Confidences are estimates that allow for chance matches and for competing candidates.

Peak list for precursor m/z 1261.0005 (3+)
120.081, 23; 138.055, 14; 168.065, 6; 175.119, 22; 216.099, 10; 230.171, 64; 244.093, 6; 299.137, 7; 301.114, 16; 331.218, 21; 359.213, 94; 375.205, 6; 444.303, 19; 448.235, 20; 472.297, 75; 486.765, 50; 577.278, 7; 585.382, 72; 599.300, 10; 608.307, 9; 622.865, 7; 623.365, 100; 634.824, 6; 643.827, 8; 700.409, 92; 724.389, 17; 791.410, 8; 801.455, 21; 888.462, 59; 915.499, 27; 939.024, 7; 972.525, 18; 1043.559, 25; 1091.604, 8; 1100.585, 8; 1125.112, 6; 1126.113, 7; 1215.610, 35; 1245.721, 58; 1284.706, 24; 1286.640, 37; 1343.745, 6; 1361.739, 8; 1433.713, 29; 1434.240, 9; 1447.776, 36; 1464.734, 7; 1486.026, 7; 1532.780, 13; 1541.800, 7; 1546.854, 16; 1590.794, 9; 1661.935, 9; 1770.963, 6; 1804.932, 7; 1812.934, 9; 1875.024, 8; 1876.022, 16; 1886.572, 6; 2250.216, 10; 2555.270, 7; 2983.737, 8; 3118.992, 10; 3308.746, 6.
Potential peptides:
#1 [TMT6plex]-EIIDTNGAGDAFVGGFLSQLVSDK[TMT6plex]PLTEC[Carbamidomethyl]IR: high, 99%
PTMs: a TMT 6/10/11-plex tag on the N-terminus, a TMT 6/10/11-plex tag on K24 and carbamidomethylation on C29
Molecular formula: C161[13C]8H272N40[15N]2O53S
Calculated monoisotopic mass: 3779.9810 Da
Error: -0.3 ppm
Matched intensity: 79%
Protein match: Adenosine kinase (ADK, P55263)
Residues: 308-338
Species: Homo sapiens
Precursor neutral mass: 3779.980 Da
Order not fixed by the main ion series: G14-L17, S18-L20, S22-D23, L26-T27, C29-I30
Fragment ions: y8++ 623.37 | b1 359.21 | b4 700.41 | b2 472.30 | b3 585.38 | cleaved tag 230.17 | y7 888.46 | y8 1245.72 | b11 1286.64 | y10 1447.78 | b10 1215.61 | b12 1433.71 | b6 915.50 | b8 1043.56 | imm. F 120.08 | y1 175.12 | b5 801.46 | a1 331.22 | y3 448.24 | a2 444.30 | b7 972.53 | y10++ 724.39 | y11 1546.85 | int(GAGD) 301.11 | y14 13C 1876.02 | b13 1532.78 | int(TN) 216.10 | y6 791.41 | y14 1875.02 | b9 1100.59 | y4 577.28 | int(AGD) 244.09 | y18++ 1125.11 | int(AFVG) 375.21 | y13-NH3 1770.96

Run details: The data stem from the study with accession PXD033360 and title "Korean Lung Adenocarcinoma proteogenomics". Species sampled: Homo sapiens. Proteins were proteolysed with trypsin. Recorded with HCD fragmentation (instrument: Q Exactive).